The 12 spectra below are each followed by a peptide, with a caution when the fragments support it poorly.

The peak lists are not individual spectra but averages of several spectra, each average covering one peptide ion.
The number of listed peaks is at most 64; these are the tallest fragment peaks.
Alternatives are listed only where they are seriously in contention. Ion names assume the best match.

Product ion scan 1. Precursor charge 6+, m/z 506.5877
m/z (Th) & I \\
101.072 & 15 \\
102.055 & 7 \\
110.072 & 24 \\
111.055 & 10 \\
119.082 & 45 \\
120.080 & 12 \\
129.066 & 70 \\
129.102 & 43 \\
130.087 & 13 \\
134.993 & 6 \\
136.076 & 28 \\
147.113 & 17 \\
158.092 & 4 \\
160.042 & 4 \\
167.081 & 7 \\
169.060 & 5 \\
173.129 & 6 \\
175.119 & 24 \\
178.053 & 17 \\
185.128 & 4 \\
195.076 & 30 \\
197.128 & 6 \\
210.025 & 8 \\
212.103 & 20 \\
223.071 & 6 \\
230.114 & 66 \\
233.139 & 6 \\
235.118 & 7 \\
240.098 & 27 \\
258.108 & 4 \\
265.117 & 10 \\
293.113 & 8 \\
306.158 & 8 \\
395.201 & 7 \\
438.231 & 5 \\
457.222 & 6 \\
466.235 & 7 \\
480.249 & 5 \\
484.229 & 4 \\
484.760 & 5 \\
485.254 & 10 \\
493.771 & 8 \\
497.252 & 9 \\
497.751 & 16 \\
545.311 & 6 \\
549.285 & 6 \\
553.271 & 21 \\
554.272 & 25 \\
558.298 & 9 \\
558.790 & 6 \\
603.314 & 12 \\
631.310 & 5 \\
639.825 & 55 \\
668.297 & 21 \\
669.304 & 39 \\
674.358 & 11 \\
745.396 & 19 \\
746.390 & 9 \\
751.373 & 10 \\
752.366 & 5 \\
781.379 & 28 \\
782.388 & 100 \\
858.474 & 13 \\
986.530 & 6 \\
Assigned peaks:
  147.113 y1 +K
  545.311 y4 +QNR
  674.358 y5 +E
  745.396 y6 +A
  858.474 y7 +L
  986.530 y8 +Q
  493.771 y8(2+)
  558.298 y9(2+) +E
  639.825 y10(2+) +Y
  782.388 b8
  129.102 y1-H2O
  130.087 y1-NH3
  484.760 y8-H2O(2+)
  485.254 y8-NH3(2+)
  549.285 y9-H2O(2+)
  631.310 y10-NH3(2+)
  457.222 int(LLN[Deamidated]N[Deamidated])
  101.072 imm Q
  102.055 imm E
  136.076 imm Y
  558.790 y9(2+) M+1
  746.390 y6 M+1
Interpretation: APGVDLTQLLN[Deamidated]N[Deamidated]M[Oxidation]RSQYEQLAEQNRK
Confidence: high, 85%
Could also be: something else [very low, 15%]

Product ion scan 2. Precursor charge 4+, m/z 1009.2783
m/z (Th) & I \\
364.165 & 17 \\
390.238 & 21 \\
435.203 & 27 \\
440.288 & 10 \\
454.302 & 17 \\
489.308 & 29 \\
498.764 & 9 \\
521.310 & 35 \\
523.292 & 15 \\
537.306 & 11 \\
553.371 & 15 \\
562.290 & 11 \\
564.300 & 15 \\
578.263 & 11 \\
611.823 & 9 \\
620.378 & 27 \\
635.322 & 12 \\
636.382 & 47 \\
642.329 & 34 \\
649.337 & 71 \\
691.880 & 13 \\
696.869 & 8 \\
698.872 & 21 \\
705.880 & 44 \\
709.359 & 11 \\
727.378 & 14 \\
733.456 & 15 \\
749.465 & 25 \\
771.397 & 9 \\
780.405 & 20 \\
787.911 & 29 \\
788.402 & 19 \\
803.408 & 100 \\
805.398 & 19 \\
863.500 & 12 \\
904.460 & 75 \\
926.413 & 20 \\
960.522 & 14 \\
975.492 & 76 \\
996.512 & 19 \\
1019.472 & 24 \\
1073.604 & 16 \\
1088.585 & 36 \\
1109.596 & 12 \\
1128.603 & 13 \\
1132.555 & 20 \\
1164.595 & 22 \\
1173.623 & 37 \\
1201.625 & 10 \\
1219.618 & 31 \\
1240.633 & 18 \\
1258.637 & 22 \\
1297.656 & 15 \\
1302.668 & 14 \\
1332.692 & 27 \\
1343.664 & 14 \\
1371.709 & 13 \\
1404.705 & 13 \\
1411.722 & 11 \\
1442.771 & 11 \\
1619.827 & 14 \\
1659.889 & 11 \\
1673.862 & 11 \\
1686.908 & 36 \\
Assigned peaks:
  364.165 y3 +GC[Carbamidomethyl]K
  435.203 y4 +A
  635.322 y6 +SI
  803.408 y8 +PA
  904.460 y9 +T
  975.492 y10 +A
  1088.585 y11 +L
  1173.623 y35(3+)
  642.329 b12(2+)
  698.872 b13(2+) +L
  780.405 b14(2+) +Y
  771.397 b14-H2O(2+)
  390.238 int(LYI)
Interpretation: C[Carbamidomethyl]QQVTRPVASVGLYIPGGSAPLFSTVLM[Oxidation]LATPASIAGC[Carbamidomethyl]K
Confidence: moderate, 80%
Could also be: something else [very low, 20%]

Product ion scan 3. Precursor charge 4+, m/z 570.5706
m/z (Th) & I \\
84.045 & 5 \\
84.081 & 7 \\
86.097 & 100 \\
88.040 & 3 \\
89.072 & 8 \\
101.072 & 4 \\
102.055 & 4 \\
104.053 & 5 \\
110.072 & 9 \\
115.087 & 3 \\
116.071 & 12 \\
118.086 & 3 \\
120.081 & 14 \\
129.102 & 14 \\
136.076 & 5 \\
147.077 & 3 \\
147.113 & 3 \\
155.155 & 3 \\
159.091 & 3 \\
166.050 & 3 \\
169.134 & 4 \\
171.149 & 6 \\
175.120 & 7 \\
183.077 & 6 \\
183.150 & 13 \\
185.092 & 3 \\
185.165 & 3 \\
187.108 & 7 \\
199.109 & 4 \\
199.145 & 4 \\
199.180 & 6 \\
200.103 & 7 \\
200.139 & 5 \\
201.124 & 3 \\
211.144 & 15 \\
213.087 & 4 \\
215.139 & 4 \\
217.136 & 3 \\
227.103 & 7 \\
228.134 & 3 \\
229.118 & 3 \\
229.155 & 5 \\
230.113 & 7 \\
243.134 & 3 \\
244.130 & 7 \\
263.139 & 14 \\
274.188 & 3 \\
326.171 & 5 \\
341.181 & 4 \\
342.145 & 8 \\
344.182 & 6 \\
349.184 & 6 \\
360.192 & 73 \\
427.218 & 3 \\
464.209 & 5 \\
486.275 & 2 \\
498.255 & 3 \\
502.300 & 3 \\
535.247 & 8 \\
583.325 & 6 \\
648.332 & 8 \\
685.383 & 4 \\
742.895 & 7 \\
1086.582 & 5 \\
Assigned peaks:
  175.120 y1 +R
  349.184 y3 +SS
  464.209 y4 +D
  535.247 y5 +A
  648.332 y6 +I
  1086.582 y10
  200.103 b2 +AQ
  183.077 b2-NH3
  326.171 int(PDL)
  341.181 int(KPD)
  427.218 int(PSLE)
  498.255 int(PSLEA)
  84.045 imm E-H2O
  84.081 imm K-NH3
  86.097 imm L/I
  88.040 imm D
  101.072 imm Q
  102.055 imm E
Interpretation: AQPSLEAIAALKPDLIIADSSR
Confidence: high, 90%
Could also be: none close

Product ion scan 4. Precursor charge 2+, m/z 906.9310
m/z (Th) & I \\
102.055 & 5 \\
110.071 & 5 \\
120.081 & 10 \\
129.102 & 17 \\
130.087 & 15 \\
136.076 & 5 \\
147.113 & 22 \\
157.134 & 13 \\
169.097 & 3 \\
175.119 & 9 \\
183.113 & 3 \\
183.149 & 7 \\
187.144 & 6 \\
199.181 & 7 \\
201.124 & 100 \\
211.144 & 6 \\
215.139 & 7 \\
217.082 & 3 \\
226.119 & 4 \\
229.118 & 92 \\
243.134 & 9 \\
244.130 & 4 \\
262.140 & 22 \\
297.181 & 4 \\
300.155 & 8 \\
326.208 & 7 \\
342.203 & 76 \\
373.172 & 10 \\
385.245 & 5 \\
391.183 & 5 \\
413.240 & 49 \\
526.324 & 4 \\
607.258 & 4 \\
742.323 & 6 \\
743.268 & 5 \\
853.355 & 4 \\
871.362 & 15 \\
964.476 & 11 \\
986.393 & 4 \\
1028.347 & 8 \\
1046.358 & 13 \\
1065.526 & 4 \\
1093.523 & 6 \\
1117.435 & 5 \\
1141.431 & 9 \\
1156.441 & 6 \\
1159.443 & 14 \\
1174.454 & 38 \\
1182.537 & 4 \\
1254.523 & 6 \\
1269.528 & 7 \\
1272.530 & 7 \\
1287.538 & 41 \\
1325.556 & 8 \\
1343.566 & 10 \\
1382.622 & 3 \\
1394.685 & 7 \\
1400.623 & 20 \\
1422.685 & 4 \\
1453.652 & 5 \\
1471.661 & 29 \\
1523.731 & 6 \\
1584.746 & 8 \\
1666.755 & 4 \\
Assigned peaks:
  147.113 y1 +K
  262.140 y2 +D
  391.183 y3 +E
  607.258 y5 +SE
  871.362 y7 +E[Cation:Na]L
  986.393 y8 +D
  1117.435 y9 +M
  1174.454 y10 +G
  1287.538 y11 +L
  1400.623 y12 +I
  1471.661 y13 +A
  1584.746 y14 +I
  229.118 b2 +DI
  342.203 b3 +I
  413.240 b4 +A
  526.324 b5 +I
  1093.523 b10
  1422.685 b13 +LSE
  1666.755 b15 +ED
  129.102 y1-H2O
  130.087 y1-NH3
  244.130 y2-H2O
  373.172 y3-H2O
  853.355 y7-H2O
  1156.441 y10-H2O
  1269.528 y11-H2O
  1382.622 y12-H2O
  1453.652 y13-H2O
  201.124 a2
  385.245 a4
  1065.526 a10
  1394.685 a13
  217.082 int(SE)
  102.055 imm E
Interpretation: DIIAILGMDELSEEDK with a sodium ion in place of a proton (+21.982 Da) (unlocalised)
Confidence: very high, 99%
Could also be: none close

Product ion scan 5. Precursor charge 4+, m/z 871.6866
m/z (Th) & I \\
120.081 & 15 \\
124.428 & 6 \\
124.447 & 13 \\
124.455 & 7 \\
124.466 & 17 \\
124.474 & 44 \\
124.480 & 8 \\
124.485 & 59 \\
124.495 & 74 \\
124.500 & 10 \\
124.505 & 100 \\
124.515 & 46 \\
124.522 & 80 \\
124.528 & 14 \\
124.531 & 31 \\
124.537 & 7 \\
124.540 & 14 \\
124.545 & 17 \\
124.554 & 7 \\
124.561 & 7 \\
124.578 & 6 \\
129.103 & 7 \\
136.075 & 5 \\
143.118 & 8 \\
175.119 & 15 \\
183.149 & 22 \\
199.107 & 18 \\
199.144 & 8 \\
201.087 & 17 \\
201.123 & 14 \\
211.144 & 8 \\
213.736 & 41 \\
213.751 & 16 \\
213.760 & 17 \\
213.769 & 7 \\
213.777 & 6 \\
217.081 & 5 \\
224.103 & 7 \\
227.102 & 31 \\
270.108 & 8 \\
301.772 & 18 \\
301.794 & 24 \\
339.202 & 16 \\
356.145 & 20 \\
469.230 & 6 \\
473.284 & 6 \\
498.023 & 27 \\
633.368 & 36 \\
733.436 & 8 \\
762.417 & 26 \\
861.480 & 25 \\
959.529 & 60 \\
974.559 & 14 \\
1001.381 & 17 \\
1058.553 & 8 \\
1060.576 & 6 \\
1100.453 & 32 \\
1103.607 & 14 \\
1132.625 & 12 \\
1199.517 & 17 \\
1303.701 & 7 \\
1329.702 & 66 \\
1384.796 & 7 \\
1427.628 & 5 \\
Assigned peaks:
  175.119 y1 +R
  473.284 y4 +QGL
  733.436 y6 +FL
  1001.381 b9
  1100.453 b10 +V
  1199.517 b11 +V
  1427.628 b13 +VE
  143.118 a2
  120.081 imm F
Interpretation: AVMDDHTC[Carbamidomethyl]AVVVEPIQGEGGVTAATLEFLQGLR
Confidence: low, 60%
Could also be: something else [low, 40%]

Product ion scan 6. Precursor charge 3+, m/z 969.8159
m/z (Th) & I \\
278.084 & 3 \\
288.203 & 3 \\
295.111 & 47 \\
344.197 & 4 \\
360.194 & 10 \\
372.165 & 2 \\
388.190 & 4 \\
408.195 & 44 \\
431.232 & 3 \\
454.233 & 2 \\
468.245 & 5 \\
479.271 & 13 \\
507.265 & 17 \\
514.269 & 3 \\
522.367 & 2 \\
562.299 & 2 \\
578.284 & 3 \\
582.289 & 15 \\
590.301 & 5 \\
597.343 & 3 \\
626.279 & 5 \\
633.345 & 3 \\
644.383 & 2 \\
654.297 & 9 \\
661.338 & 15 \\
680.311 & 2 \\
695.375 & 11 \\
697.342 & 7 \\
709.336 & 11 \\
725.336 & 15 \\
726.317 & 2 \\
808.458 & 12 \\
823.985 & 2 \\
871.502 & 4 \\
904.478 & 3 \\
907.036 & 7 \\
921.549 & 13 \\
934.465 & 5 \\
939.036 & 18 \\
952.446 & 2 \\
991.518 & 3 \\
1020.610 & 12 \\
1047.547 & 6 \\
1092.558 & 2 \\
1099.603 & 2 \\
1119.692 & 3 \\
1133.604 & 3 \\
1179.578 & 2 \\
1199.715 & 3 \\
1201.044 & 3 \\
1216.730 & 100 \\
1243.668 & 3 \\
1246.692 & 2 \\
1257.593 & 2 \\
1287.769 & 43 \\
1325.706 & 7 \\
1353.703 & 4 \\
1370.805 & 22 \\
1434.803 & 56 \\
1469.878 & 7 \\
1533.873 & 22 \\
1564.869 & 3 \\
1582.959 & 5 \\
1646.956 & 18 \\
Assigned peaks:
  904.478 y9
  991.518 y10 +S
  1092.558 y11 +T
  1179.578 y12 +S
  590.301 y12(2+)
  1353.703 y14 +SS
  372.165 b3 +ANW
  468.245 b4-NH3
  582.289 b5-H2O
  952.446 b8-NH3
Interpretation: ANWLN[Deamidated]QLQSLLGQSSSSTSSSADQGLVK
Confidence: low, 50%
Could also be: AN[Deamidated]WLNQLQSLLGQSSSSTSSSADQGLVK [very low, 10%]; something else [low, 40%]
Too few site-determining ions to place the modification firmly.

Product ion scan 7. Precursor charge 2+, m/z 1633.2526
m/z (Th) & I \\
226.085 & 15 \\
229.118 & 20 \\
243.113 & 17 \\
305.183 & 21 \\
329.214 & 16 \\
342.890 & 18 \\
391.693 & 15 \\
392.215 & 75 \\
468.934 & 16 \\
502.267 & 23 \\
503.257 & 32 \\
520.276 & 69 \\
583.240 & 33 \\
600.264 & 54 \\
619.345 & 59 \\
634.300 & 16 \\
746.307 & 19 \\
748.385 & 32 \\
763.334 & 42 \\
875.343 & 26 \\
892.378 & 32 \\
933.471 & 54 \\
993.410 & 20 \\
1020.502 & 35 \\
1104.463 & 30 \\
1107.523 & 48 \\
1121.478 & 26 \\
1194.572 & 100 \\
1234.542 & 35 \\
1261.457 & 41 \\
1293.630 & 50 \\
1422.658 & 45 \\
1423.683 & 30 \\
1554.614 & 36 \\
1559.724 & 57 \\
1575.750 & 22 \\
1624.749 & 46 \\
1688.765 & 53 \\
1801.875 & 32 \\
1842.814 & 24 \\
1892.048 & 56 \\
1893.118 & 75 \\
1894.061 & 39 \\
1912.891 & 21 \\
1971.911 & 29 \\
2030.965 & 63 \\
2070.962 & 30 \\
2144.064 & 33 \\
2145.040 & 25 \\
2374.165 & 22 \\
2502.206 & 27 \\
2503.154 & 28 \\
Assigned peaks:
  305.183 y3 +SAK
  392.215 y4 +S
  520.276 y5 +Q
  619.345 y6 +V
  748.385 y7 +E
  933.471 y9 +GQ
  1020.502 y10 +S
  1107.523 y11 +S
  1194.572 y12 +S
  1293.630 y13 +V
  1422.658 y14 +E
  1559.724 y15 +H
  1688.765 y16 +E
  1801.875 y17 +I
  2145.040 y20 +ITQ[Deamidated]
  2374.165 y22 +TQ
  2503.154 y23 +E
  1575.750 y28(2+)
  229.118 b2 +DI
  600.264 b5 +ENQ
  763.334 b6 +Y
  892.378 b7 +E
  993.410 b8 +T
  1121.478 b9 +Q
  1234.542 b10 +I
  502.267 y5-H2O
  503.257 y5-NH3
  1912.891 y18-H2O
  583.240 b5-NH3
  746.307 b6-NH3
  875.343 b7-NH3
  1104.463 b9-NH3
  1624.749 prec-NH3(2+)
  243.113 int(NQ)
  1423.683 y14 M+1
Interpretation: DIENQYETQITQ[Deamidated]IEHEVSSSGQEVQSSAK
Confidence: low, 60%
Could also be: DIENQYETQ[Deamidated]ITQIEHEVSSSGQEVQSSAK [very low, 35%]
Too few site-determining ions to place the modification firmly.

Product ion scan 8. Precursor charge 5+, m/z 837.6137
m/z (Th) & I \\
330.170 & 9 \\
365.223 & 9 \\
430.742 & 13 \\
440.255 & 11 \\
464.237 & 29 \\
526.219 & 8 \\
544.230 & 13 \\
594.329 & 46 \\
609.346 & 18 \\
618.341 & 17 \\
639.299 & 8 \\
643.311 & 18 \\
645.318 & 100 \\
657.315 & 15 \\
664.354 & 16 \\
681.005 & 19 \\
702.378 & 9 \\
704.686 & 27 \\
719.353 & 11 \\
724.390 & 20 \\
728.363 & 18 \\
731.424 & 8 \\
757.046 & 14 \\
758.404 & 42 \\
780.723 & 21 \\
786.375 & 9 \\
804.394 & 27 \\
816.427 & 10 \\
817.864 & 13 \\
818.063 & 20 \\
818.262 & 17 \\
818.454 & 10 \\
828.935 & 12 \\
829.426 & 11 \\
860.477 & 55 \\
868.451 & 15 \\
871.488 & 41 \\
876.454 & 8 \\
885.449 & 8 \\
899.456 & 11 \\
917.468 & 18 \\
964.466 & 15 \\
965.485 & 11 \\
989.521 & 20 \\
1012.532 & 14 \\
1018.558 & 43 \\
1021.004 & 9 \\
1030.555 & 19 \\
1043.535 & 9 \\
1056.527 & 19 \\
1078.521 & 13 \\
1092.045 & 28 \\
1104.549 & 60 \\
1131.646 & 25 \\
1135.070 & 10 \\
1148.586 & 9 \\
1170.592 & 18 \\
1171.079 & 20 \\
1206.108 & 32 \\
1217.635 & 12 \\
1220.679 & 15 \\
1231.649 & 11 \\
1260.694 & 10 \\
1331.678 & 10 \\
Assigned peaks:
  464.237 y3 +WMK
  664.354 y5 +TV
  860.477 y7 +PV
  430.742 y7(2+)
  989.521 y8 +E
  1104.549 y9 +D
  1217.635 y10 +L
  1331.678 y11 +N
  885.449 b16(2+)
  1078.521 b19(2+) +EEQ
  719.353 b19(3+)
  1135.070 b20(2+) +L
  757.046 b20(3+)
  1170.592 b21(2+) +A
  780.723 b21(3+)
  1206.108 b22(2+) +A
  1171.079 b21(2+) M+1
Interpretation: DLPTISAQHFHTAVHNEEQLAALEEANLDEPVTVWMK
Confidence: high, 90%
Could also be: none close

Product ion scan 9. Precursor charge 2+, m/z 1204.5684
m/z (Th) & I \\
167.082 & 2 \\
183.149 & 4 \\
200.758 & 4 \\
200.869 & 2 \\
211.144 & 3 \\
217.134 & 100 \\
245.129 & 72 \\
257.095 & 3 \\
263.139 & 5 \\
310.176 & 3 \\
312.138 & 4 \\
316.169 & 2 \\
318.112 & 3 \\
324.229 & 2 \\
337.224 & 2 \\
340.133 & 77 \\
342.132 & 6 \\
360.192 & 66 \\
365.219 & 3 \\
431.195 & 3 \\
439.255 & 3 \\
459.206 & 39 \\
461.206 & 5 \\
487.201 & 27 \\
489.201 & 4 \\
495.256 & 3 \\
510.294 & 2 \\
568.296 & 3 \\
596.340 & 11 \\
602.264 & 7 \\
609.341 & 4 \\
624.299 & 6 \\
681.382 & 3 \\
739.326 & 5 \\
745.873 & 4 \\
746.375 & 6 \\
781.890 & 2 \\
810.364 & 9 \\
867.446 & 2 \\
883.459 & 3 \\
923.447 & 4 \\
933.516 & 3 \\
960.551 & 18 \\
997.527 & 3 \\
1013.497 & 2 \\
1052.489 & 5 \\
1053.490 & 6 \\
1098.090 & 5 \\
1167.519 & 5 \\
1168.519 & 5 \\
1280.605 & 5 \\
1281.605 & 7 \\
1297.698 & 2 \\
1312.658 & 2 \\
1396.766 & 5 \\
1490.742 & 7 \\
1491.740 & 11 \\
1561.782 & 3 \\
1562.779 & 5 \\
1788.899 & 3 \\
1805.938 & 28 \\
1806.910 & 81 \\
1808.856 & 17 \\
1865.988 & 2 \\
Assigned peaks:
  495.256 y4
  624.299 y5 +E
  739.326 y6 +D
  810.364 y7 +A
  923.447 y8 +I
  1052.489 y9 +E
  1167.519 y10 +D
  1280.605 y11 +L
  1490.742 y13 +PI
  745.873 y13(2+)
  1561.782 y14 +A
  746.375 y13(2+) M+1
  1053.490 y9 M+1
  1168.519 y10 M+1
  1281.605 y11 M+1
  1491.740 y13 M+1
  1562.779 y14 M+1
Interpretation: C[Carbamidomethyl]GPC[Carbamidomethyl]KMIAPILDEIADEYQGK
Confidence: high, 90%
Could also be: none close

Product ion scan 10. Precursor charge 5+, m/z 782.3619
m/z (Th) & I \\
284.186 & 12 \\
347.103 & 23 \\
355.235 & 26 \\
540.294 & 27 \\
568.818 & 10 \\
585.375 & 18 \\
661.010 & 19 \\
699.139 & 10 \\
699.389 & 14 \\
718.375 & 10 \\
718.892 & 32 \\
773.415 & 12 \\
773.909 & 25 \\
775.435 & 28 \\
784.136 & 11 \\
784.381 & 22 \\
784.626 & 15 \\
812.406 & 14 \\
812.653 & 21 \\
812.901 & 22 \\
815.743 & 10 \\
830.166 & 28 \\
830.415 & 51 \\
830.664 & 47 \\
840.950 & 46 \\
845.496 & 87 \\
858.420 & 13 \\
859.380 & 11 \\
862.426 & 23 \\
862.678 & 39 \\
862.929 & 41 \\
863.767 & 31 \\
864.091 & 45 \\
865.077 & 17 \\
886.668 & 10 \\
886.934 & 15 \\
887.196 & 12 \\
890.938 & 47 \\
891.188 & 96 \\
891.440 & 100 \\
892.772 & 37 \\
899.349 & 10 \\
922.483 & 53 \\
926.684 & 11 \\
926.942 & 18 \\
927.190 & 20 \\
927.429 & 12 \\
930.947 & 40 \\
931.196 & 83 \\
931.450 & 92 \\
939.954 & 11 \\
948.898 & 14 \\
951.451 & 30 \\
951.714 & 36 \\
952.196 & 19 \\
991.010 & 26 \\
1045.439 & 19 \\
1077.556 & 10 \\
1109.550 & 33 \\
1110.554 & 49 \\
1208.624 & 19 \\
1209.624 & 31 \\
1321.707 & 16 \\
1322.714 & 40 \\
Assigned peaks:
  585.375 y5
  845.496 y7 +PY
  568.818 y10(2+) +GPH
  718.892 y14(2+)
  775.435 y15(2+) +L
  840.950 y16(2+) +M
  922.483 y17(2+) +Y
  991.010 y18(2+) +H
  661.010 y18(3+)
  718.375 y20(3+) +TA
  815.743 y22(3+) +YE
  863.767 y24(3+) +GS
  892.772 y25(3+) +S
  347.103 b3 +DAC[Carbamidomethyl]
  284.186 y5-H2O(2+)
  864.091 y24(3+) M+1
Interpretation: DAC[Carbamidomethyl]N[Deamidated]EALRDWSGSYETAHYMLGTAAGPHPYPTIVR
Confidence: high, 90%
Could also be: none close

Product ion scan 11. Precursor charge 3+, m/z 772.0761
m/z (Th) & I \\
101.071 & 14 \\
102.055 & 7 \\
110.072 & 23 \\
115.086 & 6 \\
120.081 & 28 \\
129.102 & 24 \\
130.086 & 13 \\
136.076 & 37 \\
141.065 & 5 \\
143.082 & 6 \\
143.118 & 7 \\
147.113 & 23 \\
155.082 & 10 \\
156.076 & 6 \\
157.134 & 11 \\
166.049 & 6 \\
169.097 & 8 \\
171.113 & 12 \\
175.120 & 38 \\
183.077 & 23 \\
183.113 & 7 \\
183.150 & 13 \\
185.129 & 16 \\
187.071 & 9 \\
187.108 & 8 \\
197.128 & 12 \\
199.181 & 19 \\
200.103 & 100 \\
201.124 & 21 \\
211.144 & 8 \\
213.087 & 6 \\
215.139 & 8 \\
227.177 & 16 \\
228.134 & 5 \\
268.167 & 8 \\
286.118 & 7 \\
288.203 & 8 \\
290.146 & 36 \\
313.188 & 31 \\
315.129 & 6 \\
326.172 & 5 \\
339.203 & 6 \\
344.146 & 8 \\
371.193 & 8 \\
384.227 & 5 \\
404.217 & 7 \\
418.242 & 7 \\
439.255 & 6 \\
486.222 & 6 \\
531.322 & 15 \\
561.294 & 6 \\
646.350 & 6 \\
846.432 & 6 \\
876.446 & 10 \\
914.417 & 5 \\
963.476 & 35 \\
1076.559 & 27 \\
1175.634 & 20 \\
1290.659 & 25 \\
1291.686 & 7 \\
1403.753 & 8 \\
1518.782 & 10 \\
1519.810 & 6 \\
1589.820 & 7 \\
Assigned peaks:
  175.120 y1 +R
  290.146 y2 +N[Deamidated]
  418.242 y3 +K
  531.322 y4 +L
  646.350 y5 +D
  876.446 y7 +TE
  963.476 y8 +S
  1076.559 y9 +L
  1175.634 y10 +V
  1290.659 y11 +D
  1403.753 y12 +L
  1518.782 y13 +D
  1589.820 y14 +A
  200.103 b2 +AQ
  313.188 b3 +L
  183.077 b2-NH3
  157.134 int(LA-CO)
  183.113 int(LS-H2O)
  185.129 int(LA)
  187.071 int(AD)
  199.181 int(LL-CO)
  201.124 int(LS)
  227.177 int(LL)
  344.146 int(DLD)
  371.193 int(ADLA)
  101.071 imm Q
  102.055 imm E
  1519.810 y13 M+1
Interpretation: AQLLADLADLDVLSTEDLKN[Deamidated]R
Confidence: very high, 99%
Could also be: none close

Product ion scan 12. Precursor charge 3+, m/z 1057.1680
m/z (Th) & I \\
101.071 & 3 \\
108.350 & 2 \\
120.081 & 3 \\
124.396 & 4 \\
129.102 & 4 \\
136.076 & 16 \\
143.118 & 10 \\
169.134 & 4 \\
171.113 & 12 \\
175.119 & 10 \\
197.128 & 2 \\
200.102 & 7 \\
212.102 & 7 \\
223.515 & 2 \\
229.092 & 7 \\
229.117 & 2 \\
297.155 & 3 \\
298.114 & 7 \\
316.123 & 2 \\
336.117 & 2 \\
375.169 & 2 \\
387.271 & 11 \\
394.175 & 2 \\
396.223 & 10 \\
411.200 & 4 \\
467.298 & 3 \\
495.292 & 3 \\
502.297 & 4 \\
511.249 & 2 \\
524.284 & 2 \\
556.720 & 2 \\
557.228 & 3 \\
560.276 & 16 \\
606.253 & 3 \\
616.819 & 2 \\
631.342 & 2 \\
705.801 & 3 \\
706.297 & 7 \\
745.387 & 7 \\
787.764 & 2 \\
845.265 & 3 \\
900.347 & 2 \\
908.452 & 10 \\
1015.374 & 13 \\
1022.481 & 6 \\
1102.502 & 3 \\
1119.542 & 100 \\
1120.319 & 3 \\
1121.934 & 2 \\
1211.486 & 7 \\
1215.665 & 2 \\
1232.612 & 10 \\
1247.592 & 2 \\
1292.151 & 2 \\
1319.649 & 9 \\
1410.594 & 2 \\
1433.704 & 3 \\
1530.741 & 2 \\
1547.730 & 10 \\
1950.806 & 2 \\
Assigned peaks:
  175.119 y1 +R
  387.271 y3 +VL
  502.297 y4 +D
  631.342 y5 +E
  745.387 y6 +N
  908.452 y7 +Y
  1022.481 y8 +N
  1119.542 y9 +P
  560.276 y9(2+)
  1232.612 y10 +L
  616.819 y10(2+)
  1319.649 y11 +S
  1433.704 y12 +N
  1547.730 y13 +N
  171.113 b2 +AV
  900.347 b8
  1015.374 b9 +D
  1211.486 b11 +PV
  1410.594 b13 +QA
  1102.502 y9-NH3
  1530.741 y13-NH3
  143.118 a2
  169.134 int(PV-CO)
  197.128 int(PV)
  200.102 int(QA)
  212.102 int(PN)
  229.092 int(NN)
  298.114 int(NNS-H2O)
  316.123 int(NNS)
  336.117 int(YDG)
  375.169 int(PNY)
  396.223 int(PVQA)
  495.292 int(PVQAV)
  101.071 imm Q
  120.081 imm F
  136.076 imm Y
Interpretation: AVYDGSC[Carbamidomethyl]FDPVQAVINNSLPNYNEDVLR
Confidence: very high, 99%
Could also be: none close

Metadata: Taxon: Escherichia coli. The spectra were recorded with HCD fragmentation.